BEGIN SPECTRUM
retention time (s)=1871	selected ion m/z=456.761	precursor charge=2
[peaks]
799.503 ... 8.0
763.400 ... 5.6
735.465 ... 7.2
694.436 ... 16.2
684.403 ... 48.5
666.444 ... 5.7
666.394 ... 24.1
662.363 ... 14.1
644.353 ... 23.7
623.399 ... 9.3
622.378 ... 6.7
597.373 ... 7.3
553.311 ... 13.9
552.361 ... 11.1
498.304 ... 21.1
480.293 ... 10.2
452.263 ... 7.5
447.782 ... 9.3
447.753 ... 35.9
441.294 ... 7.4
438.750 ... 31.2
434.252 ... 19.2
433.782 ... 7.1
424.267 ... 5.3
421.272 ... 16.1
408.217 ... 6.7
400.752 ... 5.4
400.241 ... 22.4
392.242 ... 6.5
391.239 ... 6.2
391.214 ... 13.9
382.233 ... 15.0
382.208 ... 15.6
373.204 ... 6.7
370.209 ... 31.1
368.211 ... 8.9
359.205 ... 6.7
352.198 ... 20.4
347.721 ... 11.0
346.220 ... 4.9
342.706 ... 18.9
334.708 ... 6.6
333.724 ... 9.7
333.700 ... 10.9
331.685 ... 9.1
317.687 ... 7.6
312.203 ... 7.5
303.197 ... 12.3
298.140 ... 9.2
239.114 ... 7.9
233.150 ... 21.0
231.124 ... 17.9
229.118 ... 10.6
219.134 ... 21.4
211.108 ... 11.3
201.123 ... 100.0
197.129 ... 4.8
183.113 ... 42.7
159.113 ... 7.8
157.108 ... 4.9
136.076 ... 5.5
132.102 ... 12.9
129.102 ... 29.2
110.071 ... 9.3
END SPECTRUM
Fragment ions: [(132.102, "y1"), (233.150, "y2"), (370.209, "y3"), (498.304, "y4"), (597.373, "y5"), (684.403, "y6"), (342.706, "y6(2+)"), (392.242, "y7(2+)"), (229.118, "b2"), (391.214, "b7(2+)"), (352.198, "y3-H2O"), (480.293, "y4-H2O"), (666.394, "y6-H2O"), (333.700, "y6-H2O(2+)"), (211.108, "b2-H2O"), (298.140, "b3-H2O"), (662.363, "b6-H2O"), (331.685, "b6-H2O(2+)"), (382.208, "b7-H2O(2+)"), (201.123, "a2"), (447.753, "prec-H2O(2+)"), (239.114, "internal-HT"), (452.263, "internal-SVKH"), (110.071, "imm. H")]
Proposed peptides:
1) EVSVKHTL (99%)
Formula: C40H69N11O13; Monoisotopic mass: 911.5076 Da; Bonds covered: 7 of 7; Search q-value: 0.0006; Protein: BBSome complex member BBS7 (BBS7, Q8IWZ6); Protein positions: 599-606; Taxon: Homo sapiens; Measured neutral mass: 911.507 Da
Further peaks fit a co-eluting peptide: RPLGKAASL, charge 2, m/z 456.79; its peaks: y2 219.134, b4 424.267, b5 552.361, b6 623.399, b7 694.436

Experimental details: Sample: Homo sapiens. Sample conditions: extract: HLA-I bound peptides (immunoprecipitation). Digestion: none; peptides measured without protease treatment. Precursors were fragmented using HCD; instrument: Orbitrap Fusion Lumos.